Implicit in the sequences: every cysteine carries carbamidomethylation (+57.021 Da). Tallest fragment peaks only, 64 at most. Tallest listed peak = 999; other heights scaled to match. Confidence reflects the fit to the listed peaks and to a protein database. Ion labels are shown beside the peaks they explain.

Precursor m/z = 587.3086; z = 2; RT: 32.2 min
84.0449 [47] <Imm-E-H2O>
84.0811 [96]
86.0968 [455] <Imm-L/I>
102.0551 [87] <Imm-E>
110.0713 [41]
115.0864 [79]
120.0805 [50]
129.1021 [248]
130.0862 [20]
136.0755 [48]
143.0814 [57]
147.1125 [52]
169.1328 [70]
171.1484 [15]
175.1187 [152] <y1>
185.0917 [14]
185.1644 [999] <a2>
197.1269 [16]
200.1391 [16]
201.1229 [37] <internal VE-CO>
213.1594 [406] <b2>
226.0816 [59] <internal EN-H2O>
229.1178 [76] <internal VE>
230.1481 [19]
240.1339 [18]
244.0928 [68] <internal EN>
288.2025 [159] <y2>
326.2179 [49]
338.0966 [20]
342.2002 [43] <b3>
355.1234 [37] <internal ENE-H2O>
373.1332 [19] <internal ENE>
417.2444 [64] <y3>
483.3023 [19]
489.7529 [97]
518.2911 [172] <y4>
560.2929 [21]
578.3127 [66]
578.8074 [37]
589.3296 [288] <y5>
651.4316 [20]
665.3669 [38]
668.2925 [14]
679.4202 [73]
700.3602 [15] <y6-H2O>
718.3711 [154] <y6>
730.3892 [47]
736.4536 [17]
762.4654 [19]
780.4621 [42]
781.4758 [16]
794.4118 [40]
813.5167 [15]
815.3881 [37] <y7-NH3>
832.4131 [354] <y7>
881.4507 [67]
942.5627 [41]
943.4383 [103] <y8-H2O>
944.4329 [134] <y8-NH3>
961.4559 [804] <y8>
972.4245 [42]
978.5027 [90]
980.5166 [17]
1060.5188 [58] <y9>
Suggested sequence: LVENEATEIR
Confidence in the match: near certain, 99%
Modified residues: none | Precursor error: -0.9 ppm | Explained intensity: 73% | Bonds covered: 9 of 9 | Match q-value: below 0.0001
Apparently also in the isolation window: VGGRIPVTPSESFQKR/3 at m/z 586.66, with b5 483.30 | y5 665.37 | b7 679.42 | y6 794.41 | y7 881.45 | y8 978.50

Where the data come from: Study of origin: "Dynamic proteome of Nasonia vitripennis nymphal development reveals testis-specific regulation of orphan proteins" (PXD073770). The sample originates from Nasonia vitripennis. Proteolysis was carried out with trypsin. MS instrument: Q Exactive HF.